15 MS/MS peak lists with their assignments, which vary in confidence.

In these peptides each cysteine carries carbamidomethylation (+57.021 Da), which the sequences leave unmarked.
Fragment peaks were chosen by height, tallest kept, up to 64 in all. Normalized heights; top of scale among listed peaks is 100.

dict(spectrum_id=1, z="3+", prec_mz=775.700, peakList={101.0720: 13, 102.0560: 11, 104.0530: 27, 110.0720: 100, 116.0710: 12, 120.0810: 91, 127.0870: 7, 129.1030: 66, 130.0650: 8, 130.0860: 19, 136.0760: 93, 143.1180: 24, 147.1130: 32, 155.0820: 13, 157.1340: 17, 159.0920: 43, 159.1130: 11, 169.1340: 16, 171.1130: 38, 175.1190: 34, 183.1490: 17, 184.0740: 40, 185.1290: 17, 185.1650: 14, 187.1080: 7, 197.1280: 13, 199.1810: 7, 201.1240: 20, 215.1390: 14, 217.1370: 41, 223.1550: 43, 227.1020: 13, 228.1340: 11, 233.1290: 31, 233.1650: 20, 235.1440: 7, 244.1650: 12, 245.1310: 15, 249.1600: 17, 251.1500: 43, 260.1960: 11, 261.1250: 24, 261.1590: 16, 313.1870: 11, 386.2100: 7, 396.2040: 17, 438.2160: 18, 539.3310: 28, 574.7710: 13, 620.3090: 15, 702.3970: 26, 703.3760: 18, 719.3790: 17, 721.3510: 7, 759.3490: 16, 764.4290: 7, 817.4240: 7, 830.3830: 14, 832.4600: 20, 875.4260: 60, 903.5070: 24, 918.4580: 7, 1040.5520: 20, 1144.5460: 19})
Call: YAPLSDEELDAMLPGPEQGYK isolated at M+2
How sure: 0.60
Precursor neutral mass: 2324.078 Da (M+2 peak)
Explained peaks: {"Y immonium": 136.0760, "y1-H2O": 129.1030, "y8": 875.4260, "y1": 147.1130, "M immonium": 104.0530, "y1-NH3": 130.0860, "y8++": 438.2160, "y15-NH3++": 830.3830, "Q immonium": 101.0720, "E immonium": 102.0560, "y6": 721.3510}

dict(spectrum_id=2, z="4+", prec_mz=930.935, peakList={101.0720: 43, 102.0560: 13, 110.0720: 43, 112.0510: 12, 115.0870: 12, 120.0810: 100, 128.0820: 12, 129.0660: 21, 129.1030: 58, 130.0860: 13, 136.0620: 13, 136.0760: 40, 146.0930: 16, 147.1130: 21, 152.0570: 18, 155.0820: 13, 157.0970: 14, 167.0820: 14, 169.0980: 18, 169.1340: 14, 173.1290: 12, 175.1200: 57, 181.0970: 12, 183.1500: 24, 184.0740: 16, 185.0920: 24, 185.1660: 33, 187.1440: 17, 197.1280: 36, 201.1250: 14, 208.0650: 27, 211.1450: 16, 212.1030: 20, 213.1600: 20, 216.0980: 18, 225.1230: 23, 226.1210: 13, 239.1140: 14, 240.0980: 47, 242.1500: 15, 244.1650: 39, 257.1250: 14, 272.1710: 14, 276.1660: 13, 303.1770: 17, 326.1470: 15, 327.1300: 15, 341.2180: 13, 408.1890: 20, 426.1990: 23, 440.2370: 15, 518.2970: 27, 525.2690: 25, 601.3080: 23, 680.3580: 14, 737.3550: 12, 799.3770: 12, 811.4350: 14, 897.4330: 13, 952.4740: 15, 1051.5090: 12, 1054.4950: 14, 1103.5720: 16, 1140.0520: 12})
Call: QQSQPTMLYHQPS[+79.9663]RESLYQQQQQQQQHQR isolated at M+2
How sure: 0.40
Other possibilities: QQSQPTMLYHQPSRES[+79.9663]LYQQQQQQQQHQR isolated at M+2 (0.35); QQSQPT[+79.9663]MLYHQPSRESLYQQQQQQQQHQR isolated at M+2 (0.05); QQS[+79.9663]QPTMLYHQPSRESLYQQQQQQQQHQR isolated at M+2 (0.05)
These differ only in where the modification sits.
Precursor neutral mass: 3719.711 Da (M+2 peak)
Explained peaks (top candidate): {"y1": 175.1200, "b2-NH3": 240.0980, "H immonium": 110.0720, "a1": 101.0720, "Y immonium": 136.0760, "y2": 303.1770, "y3": 440.2370, "y7": 952.4740, "b3-NH3": 327.1300, "b3-H2O": 326.1470, "b2-H2O": 239.1140, "b2": 257.1250, "b15-H3PO4++": 897.4330, "E immonium": 102.0560, "y18-H3PO4++": 1140.0520}

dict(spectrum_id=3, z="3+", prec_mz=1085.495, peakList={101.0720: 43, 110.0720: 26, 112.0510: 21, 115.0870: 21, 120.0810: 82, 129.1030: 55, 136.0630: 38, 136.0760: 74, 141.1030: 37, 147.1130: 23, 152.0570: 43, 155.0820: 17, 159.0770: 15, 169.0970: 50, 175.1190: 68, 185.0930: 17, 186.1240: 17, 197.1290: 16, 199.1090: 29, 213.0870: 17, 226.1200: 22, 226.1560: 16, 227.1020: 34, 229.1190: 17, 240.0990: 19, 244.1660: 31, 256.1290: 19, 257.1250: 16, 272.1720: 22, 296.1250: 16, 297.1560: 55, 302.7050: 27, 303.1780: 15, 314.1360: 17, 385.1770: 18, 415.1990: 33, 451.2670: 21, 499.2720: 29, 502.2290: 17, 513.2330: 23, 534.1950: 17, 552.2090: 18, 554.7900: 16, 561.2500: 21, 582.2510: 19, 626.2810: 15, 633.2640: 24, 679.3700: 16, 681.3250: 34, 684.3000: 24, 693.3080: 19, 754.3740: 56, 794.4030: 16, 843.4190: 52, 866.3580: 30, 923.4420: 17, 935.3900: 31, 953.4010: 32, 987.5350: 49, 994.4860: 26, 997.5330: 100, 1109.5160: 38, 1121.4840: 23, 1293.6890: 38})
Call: unassigned
Precursor neutral mass: 3253.463 Da

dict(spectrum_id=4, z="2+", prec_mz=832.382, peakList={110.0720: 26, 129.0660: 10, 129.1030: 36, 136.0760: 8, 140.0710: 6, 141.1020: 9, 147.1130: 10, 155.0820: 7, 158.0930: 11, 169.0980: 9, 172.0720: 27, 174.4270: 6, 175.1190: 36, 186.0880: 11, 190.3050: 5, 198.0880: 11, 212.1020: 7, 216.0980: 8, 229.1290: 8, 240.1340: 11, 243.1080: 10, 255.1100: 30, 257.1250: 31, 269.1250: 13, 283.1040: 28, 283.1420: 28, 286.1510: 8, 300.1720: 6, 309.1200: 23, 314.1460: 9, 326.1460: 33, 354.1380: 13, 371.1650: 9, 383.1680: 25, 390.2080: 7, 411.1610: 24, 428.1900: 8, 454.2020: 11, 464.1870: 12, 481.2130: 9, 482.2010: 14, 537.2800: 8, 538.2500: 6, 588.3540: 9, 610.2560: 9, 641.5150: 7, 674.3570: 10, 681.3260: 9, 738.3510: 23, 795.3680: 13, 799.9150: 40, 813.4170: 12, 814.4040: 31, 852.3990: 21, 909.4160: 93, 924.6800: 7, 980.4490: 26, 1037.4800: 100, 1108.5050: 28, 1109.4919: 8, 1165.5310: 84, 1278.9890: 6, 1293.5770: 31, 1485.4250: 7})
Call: GNAGAGAGAGAGGGGGSFSNR[+14.0157]
How sure: 0.60
Precursor neutral mass: 1662.749 Da
Explained peaks: {"y12": 1037.4800, "y10": 909.4160, "y14": 1165.5310, "y16": 1293.5770, "internal-AGAG": 257.1250, "y13": 1108.5050, "b4-NH3": 283.1040, "b2": 172.0720, "y11": 980.4490, "b6-NH3": 411.1610, "y7": 738.3510, "y9": 852.3990, "b7-NH3": 482.2010, "y8": 795.3680, "b5-NH3": 354.1380, "internal-NA-CO": 158.0930, "internal-NA": 186.0880, "internal-AG": 129.0660, "b3": 243.1080, "b7-H2O": 481.2130, "b5": 371.1650, "internal-NAGA": 314.1460, "b9-NH3": 610.2560, "y6": 681.3260, "b6": 428.1900, "y4": 537.2800, "b17-H2O": 1109.4919, "y2-NH3": 286.1510, "y3": 390.2080}

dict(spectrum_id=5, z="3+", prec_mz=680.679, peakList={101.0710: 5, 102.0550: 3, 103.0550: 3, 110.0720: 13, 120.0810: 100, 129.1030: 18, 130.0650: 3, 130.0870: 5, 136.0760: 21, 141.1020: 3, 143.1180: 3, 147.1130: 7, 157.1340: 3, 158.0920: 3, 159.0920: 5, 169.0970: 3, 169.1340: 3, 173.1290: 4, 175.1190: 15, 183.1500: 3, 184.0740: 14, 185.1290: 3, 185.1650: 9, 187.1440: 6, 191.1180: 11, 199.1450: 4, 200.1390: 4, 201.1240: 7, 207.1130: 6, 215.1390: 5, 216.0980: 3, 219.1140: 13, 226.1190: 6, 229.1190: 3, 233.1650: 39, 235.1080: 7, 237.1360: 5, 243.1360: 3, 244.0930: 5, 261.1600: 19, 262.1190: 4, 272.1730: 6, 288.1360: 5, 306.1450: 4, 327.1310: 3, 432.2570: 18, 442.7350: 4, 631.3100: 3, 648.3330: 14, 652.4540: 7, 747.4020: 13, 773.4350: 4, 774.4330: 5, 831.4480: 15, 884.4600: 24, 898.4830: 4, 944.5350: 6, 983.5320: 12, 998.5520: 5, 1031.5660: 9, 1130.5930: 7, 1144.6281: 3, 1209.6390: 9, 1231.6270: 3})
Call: no reliable match
Precursor neutral mass: 2039.015 Da

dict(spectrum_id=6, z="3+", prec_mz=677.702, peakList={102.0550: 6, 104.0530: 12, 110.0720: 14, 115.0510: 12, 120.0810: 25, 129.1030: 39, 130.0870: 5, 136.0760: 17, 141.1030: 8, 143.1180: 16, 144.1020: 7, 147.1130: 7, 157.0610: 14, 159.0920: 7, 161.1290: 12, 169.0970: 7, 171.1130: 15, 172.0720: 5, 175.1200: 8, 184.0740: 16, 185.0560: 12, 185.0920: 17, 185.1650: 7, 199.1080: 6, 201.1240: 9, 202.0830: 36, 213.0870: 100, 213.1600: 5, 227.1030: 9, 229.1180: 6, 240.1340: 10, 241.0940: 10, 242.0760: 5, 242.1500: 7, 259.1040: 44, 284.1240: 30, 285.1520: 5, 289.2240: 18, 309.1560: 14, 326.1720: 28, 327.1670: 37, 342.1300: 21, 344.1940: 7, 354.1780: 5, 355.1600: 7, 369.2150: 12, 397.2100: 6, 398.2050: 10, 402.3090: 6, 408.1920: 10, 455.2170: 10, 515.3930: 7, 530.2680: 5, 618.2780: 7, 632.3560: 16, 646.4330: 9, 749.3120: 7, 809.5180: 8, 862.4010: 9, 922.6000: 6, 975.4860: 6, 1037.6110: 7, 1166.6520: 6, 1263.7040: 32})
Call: SNGLAPDLPEDLYMLIK[+14.0157]K
How sure: 0.70
Other possibilities: SNGLAPDLPEDLYMLIKK[+14.0157] (0.20)
These differ only in where the modification sits.
Precursor neutral mass: 2030.084 Da
Explained peaks (top candidate): {"b3": 259.1040, "y1-H2O": 129.1030, "b2": 202.0830, "y10": 1263.7040, "internal-APD": 284.1240, "internal-PDL": 326.1720, "internal-PED": 342.1300, "y2": 289.2240, "Y immonium": 136.0760, "y10++": 632.3560, "b2-H2O": 184.0740, "M immonium": 104.0530, "b2-NH3": 185.0560, "b3-H2O": 241.0940, "internal-DLPE": 455.2170, "y5": 646.4330, "b4-NH3": 355.1600, "internal-PEDLY": 618.2780, "internal-GLA": 242.1500, "y4": 515.3930, "y1": 147.1130, "y8": 1037.6110, "E immonium": 102.0550, "y9": 1166.6520, "internal-LAPD": 397.2100, "y3": 402.3090, "y1-NH3": 130.0870, "b3-NH3": 242.0760, "b4-H2O": 354.1780}

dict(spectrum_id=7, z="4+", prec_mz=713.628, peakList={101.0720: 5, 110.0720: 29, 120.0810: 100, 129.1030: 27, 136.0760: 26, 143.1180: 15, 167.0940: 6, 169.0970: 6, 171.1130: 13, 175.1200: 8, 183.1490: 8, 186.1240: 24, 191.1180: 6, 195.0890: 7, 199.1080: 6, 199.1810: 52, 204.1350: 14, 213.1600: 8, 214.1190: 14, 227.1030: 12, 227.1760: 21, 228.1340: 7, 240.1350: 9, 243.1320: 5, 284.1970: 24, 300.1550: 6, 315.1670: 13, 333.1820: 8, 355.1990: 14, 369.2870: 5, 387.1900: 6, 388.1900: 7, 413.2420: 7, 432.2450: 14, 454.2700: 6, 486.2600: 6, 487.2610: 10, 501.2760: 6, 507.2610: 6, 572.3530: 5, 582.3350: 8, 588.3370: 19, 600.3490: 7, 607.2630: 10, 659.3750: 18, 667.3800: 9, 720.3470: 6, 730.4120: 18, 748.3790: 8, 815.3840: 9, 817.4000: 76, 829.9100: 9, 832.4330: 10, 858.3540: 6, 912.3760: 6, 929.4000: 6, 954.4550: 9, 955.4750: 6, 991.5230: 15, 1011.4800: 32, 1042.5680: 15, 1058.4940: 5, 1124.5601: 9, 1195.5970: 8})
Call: ILGLEPEKVNVYGGSVAIGHPLGCSGAR isolated at M+1
How sure: 0.70
Other possibilities: ILGLEPEKVN[+0.9840]VYGGSVAIGHPLGCSGAR (0.15)
Either deamidation, or the instrument picked a heavier isotope.
Precursor neutral mass: 2850.483 Da (M+1 peak)
Explained peaks (top candidate): {"y8": 817.4000, "a2": 199.1810, "y10": 1011.4800, "H immonium": 110.0720, "Y immonium": 136.0760, "b3": 284.1970, "internal-VN-CO": 186.1240, "b2": 227.1760, "b11-NH3++": 588.3370, "internal-LG-CO": 143.1180, "internal-PEK": 355.1990, "b8-NH3++": 432.2450, "internal-VN": 214.1190, "internal-GSVA": 315.1670, "internal-LG": 171.1130, "internal-EP": 227.1030, "y6": 607.2630, "internal-PEKVNV": 667.3800, "y9": 954.4550, "y11": 1124.5601, "y17++": 829.9100, "y16++": 748.3790, "y12": 1195.5970, "y1": 175.1200, "internal-GH": 195.0890, "internal-LGLE": 413.2420, "internal-GH-CO": 167.0940, "internal-EP-CO": 199.1080, "y7": 720.3470, "internal-GLE": 300.1550, "internal-PEKV": 454.2700, "internal-LE": 243.1320}

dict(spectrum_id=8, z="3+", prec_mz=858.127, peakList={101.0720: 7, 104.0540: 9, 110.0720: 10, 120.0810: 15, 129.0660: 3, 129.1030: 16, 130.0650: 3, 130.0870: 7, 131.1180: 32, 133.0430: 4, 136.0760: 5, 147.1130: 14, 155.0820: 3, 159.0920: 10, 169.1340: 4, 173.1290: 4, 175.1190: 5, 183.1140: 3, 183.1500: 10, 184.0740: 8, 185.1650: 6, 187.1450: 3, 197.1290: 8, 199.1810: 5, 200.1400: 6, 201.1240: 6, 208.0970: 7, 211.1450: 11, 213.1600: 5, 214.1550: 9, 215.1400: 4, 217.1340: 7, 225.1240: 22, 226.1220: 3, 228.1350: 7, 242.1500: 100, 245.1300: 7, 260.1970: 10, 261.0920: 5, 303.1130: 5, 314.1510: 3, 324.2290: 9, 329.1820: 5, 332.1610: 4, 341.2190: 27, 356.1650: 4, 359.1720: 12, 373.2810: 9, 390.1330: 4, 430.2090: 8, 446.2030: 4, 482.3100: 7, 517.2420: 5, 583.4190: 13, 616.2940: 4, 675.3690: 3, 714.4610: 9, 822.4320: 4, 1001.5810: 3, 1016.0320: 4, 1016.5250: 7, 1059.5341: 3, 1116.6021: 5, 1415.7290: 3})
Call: LQVLSPFNAWNGKDATDMPILIK isolated at M+1
How sure: 0.95
Precursor neutral mass: 2571.359 Da (M+1 peak)
Explained peaks: {"b2": 242.1500, "b3": 341.2190, "b2-NH3": 225.1240, "y1-H2O": 129.1030, "F immonium": 120.0810, "y1": 147.1130, "y5": 583.4190, "internal-PFN": 359.1720, "internal-PI": 211.1450, "internal-PI-CO": 183.1500, "y2": 260.1970, "W immonium": 159.0920, "y3": 373.2810, "a2": 214.1550, "M immonium": 104.0540, "y6": 714.4610, "internal-PIL": 324.2290, "internal-PFNA": 430.2090, "y1-NH3": 130.0870, "internal-PF-CO": 217.1340, "internal-QV": 228.1350, "y18++ M+1": 1016.5250, "Q immonium": 101.0720, "internal-PF": 245.1300, "internal-LS": 201.1240, "internal-VL-CO": 185.1650, "internal-QV-CO": 200.1400, "y10": 1116.6021, "internal-VL": 213.1600, "y18++": 1016.0320, "internal-LS-CO": 173.1290, "internal-SPFN": 446.2030, "internal-SPF": 332.1610, "internal-LS-H2O": 183.1140, "y9": 1001.5810, "y19++": 1059.5341, "y3++": 187.1450, "internal-SPF-H2O": 314.1510}

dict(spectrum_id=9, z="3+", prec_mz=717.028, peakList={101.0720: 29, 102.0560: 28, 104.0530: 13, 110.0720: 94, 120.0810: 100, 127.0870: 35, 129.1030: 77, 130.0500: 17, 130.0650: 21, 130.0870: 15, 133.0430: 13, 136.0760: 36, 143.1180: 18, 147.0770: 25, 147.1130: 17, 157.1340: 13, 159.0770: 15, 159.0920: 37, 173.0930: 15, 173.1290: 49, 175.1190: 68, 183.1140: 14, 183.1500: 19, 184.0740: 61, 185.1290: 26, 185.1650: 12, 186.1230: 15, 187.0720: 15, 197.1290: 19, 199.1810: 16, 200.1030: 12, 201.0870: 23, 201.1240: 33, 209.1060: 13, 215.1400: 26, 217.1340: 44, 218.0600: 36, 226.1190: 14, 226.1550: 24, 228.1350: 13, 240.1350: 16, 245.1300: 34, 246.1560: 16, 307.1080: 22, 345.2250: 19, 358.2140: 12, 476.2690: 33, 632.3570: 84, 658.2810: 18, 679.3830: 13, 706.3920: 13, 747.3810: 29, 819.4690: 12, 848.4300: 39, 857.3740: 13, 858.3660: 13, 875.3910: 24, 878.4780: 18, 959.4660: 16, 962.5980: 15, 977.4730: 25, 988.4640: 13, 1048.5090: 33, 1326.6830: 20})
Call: QGLN[+0.9840]NFAEILAETDGVMVAR
How sure: 0.40
Other possibilities: QGLNN[+0.9840]FAEILAETDGVMVAR (0.30); Q[+0.9840]GLNNFAEILAETDGVMVAR (0.25)
These differ only in where the modification sits.
Precursor neutral mass: 2148.062 Da
Explained peaks (top candidate): {"F immonium": 120.0810, "y6": 632.3570, "y1": 175.1190, "y8": 848.4300, "y10": 1048.5090, "y4": 476.2690, "a1": 101.0720, "y7": 747.3810, "E immonium": 102.0560, "y9": 977.4730, "b8": 875.3910, "y3": 345.2250, "b6-NH3": 658.2810, "y9-H2O": 959.4660, "y2": 246.1560, "M immonium": 104.0530, "b8-NH3": 858.3660, "b8-H2O": 857.3740}

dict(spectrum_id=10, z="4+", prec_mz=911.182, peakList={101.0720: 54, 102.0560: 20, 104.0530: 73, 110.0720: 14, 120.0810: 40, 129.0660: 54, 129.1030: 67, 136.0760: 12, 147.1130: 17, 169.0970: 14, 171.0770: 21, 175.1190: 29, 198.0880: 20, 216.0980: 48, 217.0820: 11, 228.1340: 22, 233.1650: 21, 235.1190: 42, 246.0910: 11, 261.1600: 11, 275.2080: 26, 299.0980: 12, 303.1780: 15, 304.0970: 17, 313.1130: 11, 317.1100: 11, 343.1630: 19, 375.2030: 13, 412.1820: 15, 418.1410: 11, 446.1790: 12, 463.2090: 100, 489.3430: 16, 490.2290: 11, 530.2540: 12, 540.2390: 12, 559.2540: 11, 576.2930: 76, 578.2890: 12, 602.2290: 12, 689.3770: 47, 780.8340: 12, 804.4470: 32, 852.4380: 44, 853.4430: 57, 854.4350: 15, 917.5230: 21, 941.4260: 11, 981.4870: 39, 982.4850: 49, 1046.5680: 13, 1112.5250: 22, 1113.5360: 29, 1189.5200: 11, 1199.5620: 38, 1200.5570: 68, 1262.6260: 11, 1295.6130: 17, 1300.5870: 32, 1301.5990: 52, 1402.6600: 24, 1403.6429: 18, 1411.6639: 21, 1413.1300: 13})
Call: GASDGGIFIPHSENRFPGYDMESEELDAETLKK isolated at M+2
How sure: 0.85
Precursor neutral mass: 3640.699 Da (M+2 peak)
Explained peaks: {"M immonium": 104.0530, "y1-H2O": 129.1030, "a2": 101.0720, "b2": 129.0660, "b3": 216.0980, "F immonium": 120.0810, "y7": 804.4470, "y2": 275.2080, "y24-H2O++": 1402.6600, "internal-GGI": 228.1340, "y8": 917.5230, "y24++": 1411.6639, "b3-H2O": 198.0880, "E immonium": 102.0560, "internal-DGGI": 343.1630, "y1": 147.1130, "y4": 489.3430, "H immonium": 110.0720, "internal-GGIF": 375.2030, "y9": 1046.5680, "Y immonium": 136.0760, "b7-H2O": 540.2390, "internal-SDGG": 317.1100, "b4-H2O": 313.1130, "y24+++": 941.4260, "y11": 1262.6260, "b22++": 1189.5200}

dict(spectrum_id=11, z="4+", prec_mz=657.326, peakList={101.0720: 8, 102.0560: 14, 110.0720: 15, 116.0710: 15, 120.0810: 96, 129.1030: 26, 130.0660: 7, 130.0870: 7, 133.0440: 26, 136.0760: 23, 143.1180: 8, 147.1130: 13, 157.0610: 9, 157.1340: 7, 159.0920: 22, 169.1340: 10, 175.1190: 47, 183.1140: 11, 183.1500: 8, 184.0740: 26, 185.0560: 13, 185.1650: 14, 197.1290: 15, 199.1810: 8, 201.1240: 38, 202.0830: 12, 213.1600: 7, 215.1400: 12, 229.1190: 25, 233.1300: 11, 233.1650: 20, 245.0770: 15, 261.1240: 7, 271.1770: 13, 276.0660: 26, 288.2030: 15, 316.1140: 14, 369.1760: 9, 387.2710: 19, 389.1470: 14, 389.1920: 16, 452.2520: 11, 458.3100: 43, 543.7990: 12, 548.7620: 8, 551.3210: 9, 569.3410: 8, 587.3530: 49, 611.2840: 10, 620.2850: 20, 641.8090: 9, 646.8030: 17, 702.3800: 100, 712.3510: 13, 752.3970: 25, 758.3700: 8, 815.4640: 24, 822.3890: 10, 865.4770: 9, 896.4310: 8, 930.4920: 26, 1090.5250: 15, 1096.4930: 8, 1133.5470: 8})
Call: EVVKHDCVEE[+14.0157]AILCDIDEAVIR
How sure: 0.70
Other possibilities: EVVKHDCVE[+14.0157]EAILCDIDEAVIR (0.10); EVVKHD[+14.0157]CVEEAILCDIDEAVIR (0.05)
These differ only in where the modification sits.
Precursor neutral mass: 2625.275 Da
Explained peaks (top candidate): {"y6": 702.3800, "y5": 587.3530, "y1": 175.1190, "y4": 458.3100, "a2": 201.1240, "internal-DC": 276.0660, "y8": 930.4920, "C(cam) immonium": 133.0440, "b2": 229.1190, "y7": 815.4640, "b10++": 620.2850, "y3": 387.2710, "b11-H2O++": 646.8030, "y2": 288.2030, "H immonium": 110.0720, "y9": 1090.5250, "internal-DE": 245.0770, "internal-VI-CO": 185.1650, "internal-DEA": 316.1140, "a1": 102.0560, "internal-CVE": 389.1470, "y2-NH3": 271.1770, "b12++": 712.3510, "b10-H2O++": 611.2840, "b9++": 548.7620, "y5-H2O": 569.3410, "internal-VI": 213.1600}

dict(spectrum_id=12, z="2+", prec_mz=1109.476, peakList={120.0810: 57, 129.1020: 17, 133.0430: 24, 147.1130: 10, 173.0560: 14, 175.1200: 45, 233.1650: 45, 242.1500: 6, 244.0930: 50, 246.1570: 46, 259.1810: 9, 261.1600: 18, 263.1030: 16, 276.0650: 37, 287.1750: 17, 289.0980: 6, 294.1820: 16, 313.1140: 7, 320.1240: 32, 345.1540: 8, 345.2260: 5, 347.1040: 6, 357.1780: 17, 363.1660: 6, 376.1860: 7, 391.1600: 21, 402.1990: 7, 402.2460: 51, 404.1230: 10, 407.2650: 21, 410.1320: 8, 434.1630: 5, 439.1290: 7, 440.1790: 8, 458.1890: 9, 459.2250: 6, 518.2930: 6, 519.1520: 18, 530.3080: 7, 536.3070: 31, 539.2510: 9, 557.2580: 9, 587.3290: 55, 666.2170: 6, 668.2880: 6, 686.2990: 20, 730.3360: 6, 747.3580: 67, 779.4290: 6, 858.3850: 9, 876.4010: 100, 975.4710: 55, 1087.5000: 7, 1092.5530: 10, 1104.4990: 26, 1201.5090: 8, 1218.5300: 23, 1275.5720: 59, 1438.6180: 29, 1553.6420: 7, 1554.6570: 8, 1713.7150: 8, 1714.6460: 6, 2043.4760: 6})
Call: LFDGACDYGNEVECGQGVAR isolated at M+1
How sure: 0.99
Precursor neutral mass: 2216.937 Da (M+1 peak)
Explained peaks: {"y8": 876.4010, "y7": 747.3580, "y12": 1275.5720, "F immonium": 120.0810, "y6": 587.3290, "y9": 975.4710, "y4": 402.2460, "internal-NE": 244.0930, "y2": 246.1570, "a2": 233.1650, "y1": 175.1200, "internal-CD": 276.0650, "internal-FDG": 320.1240, "y13": 1438.6180, "y10": 1104.4990, "C(cam) immonium": 133.0430, "y11": 1218.5300, "internal-FDGA": 391.1600, "b2": 261.1600, "internal-FD": 263.1030, "internal-DG": 173.0560, "internal-DGAC": 404.1230, "y8-H2O": 858.3850, "y14 M+1": 1554.6570, "y15": 1713.7150, "y11-NH3": 1201.5090, "y14": 1553.6420, "internal-CDY": 439.1290, "b3": 376.1860, "y10-NH3": 1087.5000, "y5": 530.3080, "internal-GAC": 289.0980, "internal-ACD": 347.1040, "y7-NH3": 730.3360, "y3": 345.2260}

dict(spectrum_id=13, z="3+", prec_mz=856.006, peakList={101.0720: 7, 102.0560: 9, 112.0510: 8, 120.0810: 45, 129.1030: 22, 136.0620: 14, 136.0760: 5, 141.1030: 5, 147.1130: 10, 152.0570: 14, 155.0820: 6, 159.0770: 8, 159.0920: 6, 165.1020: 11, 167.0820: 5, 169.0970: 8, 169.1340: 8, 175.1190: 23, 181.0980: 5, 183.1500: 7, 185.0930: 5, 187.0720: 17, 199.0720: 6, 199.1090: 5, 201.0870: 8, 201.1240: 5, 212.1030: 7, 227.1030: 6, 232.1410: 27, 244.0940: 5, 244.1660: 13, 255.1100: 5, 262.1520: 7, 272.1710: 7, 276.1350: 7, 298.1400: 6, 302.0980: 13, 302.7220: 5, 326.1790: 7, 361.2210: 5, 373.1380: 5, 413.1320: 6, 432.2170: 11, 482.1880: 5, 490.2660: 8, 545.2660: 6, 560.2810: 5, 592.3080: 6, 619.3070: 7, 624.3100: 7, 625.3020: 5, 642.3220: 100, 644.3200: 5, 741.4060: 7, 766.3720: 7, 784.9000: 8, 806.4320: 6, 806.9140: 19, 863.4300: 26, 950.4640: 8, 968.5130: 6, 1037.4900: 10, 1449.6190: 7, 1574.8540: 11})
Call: GEGEDGGDDDEEEDEVDENGNVLK isolated at M+1
How sure: 0.50
Other possibilities: GEGEDGGDDDEEEDEVDEN[+0.9840]GNVLK (0.10)
Either deamidation, or the instrument picked a heavier isotope.
Precursor neutral mass: 2564.996 Da (M+1 peak)
Explained peaks (top candidate): {"y1-H2O": 129.1030, "b2": 187.0720, "y1": 147.1130, "E immonium": 102.0560, "a2": 159.0770, "b4": 373.1380, "b3": 244.0940}

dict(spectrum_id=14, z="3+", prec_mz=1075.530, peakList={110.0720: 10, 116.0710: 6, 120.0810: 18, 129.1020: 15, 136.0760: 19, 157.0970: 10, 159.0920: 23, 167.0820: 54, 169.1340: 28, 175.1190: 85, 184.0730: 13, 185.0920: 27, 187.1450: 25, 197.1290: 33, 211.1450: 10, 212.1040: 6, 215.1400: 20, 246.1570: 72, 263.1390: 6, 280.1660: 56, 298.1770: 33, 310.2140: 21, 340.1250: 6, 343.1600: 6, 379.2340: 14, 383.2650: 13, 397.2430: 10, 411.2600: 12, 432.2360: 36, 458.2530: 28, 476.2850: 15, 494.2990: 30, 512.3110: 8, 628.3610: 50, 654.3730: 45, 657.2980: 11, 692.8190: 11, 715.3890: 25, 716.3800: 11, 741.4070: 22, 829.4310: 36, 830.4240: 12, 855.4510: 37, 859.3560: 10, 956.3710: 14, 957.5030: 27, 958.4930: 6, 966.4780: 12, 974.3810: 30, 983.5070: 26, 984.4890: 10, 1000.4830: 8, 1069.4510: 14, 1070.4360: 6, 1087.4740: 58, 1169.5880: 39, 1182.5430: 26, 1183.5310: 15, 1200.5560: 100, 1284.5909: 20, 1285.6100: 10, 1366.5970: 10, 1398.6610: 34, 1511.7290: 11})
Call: unidentified
Precursor neutral mass: 3223.568 Da

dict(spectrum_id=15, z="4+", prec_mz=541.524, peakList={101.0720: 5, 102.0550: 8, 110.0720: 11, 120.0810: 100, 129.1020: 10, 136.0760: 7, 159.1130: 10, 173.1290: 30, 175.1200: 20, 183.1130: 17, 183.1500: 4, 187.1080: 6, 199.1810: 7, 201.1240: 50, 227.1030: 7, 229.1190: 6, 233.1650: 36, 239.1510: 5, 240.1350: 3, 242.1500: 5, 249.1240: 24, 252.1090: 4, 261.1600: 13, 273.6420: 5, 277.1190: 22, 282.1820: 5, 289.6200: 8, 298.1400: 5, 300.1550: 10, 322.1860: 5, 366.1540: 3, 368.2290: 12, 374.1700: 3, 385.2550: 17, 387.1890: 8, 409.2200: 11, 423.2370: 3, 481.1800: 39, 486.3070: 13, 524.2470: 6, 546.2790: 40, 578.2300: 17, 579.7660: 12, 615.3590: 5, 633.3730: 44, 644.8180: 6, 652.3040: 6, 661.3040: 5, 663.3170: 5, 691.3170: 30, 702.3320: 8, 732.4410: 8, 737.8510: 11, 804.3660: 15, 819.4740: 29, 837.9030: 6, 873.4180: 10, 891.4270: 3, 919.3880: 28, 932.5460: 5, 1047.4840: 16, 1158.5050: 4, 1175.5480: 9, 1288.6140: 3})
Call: IFEVSLADLQKDE[+14.0157]DHSFR
How sure: 0.85
Precursor neutral mass: 2162.067 Da
Explained peaks: {"F immonium": 120.0810, "internal-SL": 201.1240, "y4": 546.2790, "a2": 233.1650, "internal-SL-CO": 173.1290, "y7": 919.3880, "internal-FE-CO": 249.1240, "internal-FE": 277.1190, "y1": 175.1200, "internal-SL-H2O": 183.1130, "y8": 1047.4840, "y6": 804.3660, "b2": 261.1600, "y9-NH3++": 579.7660, "H immonium": 110.0720, "y12++": 737.8510, "y3": 409.2200, "internal-LAD": 300.1550, "internal-VS-CO": 159.1130, "y9": 1175.5480, "y11++": 702.3320, "internal-KDE[+14.0157]": 387.1890, "E immonium": 102.0550, "y14++": 837.9030, "internal-VS": 187.1080, "y10++": 644.8180, "internal-EV": 229.1190, "y8++": 524.2470, "y5": 661.3040, "internal-LQ": 242.1500, "y2": 322.1860, "Q immonium": 101.0720, "y4++": 273.6420, "y9-NH3": 1158.5050, "y10": 1288.6140}

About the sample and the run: Taxon: Neurospora crassa. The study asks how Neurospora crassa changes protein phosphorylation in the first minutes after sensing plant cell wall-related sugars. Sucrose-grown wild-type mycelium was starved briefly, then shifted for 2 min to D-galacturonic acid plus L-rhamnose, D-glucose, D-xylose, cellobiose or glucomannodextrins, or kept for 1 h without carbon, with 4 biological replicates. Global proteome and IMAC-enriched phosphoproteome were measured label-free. Digestion: trypsin. Data were collected on Q Exactive.